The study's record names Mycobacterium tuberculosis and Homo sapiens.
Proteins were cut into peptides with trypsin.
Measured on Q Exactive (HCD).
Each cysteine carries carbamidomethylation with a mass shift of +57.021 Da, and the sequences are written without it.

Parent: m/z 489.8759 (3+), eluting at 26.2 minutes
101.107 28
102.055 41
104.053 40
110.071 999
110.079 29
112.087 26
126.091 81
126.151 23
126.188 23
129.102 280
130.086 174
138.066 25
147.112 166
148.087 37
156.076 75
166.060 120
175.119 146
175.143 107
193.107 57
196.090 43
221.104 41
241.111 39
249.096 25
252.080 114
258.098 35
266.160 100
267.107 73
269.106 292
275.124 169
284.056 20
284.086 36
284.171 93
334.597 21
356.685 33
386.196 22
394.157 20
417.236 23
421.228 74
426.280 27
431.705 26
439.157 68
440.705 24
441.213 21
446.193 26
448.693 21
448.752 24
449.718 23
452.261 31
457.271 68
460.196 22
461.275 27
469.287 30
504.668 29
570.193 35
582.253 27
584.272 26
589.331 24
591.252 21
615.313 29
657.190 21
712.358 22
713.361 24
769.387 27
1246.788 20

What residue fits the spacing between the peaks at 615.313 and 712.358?
Taking the difference yields 97.045, in agreement with proline (P), residue mass 97.053.

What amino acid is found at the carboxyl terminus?
Lysine, written K.

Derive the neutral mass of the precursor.
Taking the proton mass 1.00728 off the m/z and then multiplying by 3 gives 1466.606 Da.

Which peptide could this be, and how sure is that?
MHEGDEGPGHHHK (confidence 0.99)

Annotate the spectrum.
H immonium (110.071) | b2 (269.106) | y1-18 (129.102) | y1-17 (130.086) | internal HH (275.124) | y1 (147.112) | y2-18 (266.160) | y2 (284.171) | y3 (421.228) | internal HE (267.107) | internal HEGD (439.157) | E immonium (102.055) | M immonium (104.053) | a2 (241.111) | b5 (570.193) | y6(2+) (356.685) | y5 (615.313) | K immonium (101.107) | y7 (769.387) | y12(3+) (446.193) | internal HE-18 (249.096) | y8-18(2+) (440.705) | y8(2+) (449.718) | y6 (712.358) | y11-18(2+) (591.252)